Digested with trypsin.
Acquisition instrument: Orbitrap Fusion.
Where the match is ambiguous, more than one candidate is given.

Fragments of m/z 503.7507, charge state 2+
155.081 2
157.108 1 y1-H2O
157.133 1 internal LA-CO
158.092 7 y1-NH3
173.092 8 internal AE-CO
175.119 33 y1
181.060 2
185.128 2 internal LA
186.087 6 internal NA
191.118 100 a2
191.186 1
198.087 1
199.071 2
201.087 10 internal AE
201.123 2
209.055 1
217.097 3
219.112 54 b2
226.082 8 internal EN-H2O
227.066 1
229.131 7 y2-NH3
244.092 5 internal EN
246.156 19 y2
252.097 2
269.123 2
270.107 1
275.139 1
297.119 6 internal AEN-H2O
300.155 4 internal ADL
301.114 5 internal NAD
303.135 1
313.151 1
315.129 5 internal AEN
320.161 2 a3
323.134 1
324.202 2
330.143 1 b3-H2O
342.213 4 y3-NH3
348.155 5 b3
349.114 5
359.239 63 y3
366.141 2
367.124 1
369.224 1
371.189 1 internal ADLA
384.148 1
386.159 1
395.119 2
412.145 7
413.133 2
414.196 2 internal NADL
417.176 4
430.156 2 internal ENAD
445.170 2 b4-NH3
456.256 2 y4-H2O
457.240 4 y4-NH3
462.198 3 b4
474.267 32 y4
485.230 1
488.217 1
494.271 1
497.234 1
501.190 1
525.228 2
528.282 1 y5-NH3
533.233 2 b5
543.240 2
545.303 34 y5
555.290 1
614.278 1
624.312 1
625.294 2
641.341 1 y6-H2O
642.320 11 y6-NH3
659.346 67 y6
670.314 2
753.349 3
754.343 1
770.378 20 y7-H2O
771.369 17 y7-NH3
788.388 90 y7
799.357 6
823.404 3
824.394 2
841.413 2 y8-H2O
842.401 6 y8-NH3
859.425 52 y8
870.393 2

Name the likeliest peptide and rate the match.
FAENADLAR [99%]

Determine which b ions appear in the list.
b2, b3, b4 and b5.

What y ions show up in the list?
y1, y2, y3, y4, y5, y6, y7 and y8.

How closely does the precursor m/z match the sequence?
Theoretical m/z 503.7513; mass error -1.1 ppm.

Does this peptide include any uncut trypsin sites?
None were missed.